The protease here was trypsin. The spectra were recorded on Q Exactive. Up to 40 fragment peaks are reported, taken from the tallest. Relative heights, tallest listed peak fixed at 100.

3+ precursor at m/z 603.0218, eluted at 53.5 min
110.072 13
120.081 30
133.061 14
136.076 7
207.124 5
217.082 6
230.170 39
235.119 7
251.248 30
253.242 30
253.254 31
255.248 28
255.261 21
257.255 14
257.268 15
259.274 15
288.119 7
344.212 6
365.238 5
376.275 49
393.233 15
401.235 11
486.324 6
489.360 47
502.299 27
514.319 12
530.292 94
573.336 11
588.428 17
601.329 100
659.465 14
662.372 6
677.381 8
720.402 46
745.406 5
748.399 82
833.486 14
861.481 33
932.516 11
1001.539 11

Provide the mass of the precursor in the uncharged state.
Take the m/z, subtract 1.00728, multiply what remains by 3, and you get 1806.044 Da.

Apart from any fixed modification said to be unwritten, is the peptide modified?
Yes, the peptide is modified: a TMT 6/10/11-plex tag on the N-terminus and a TMT 6/10/11-plex tag on K12.

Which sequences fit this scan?
1. [TMT6plex]-YHAFLASEAVIK[TMT6plex], probability 0.99

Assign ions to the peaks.
376.275: y1, 489.360: y2, 588.428: y3, 659.465: y4, 393.233: b1, 530.292: b2, 601.329: b3, 748.399: b4, 861.481: b5, 932.516: b6, 1001.539: b7-H2O, 365.238: a1, 502.299: a2, 573.336: a3, 720.402: a4, 833.486: a5, 217.082: int SE, 288.119: int ASE, 110.072: imm(H), 120.081: imm(F), 136.076: imm(Y), 230.170: intact tag

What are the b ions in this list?
b1, b2, b3, b4, b5 and b6.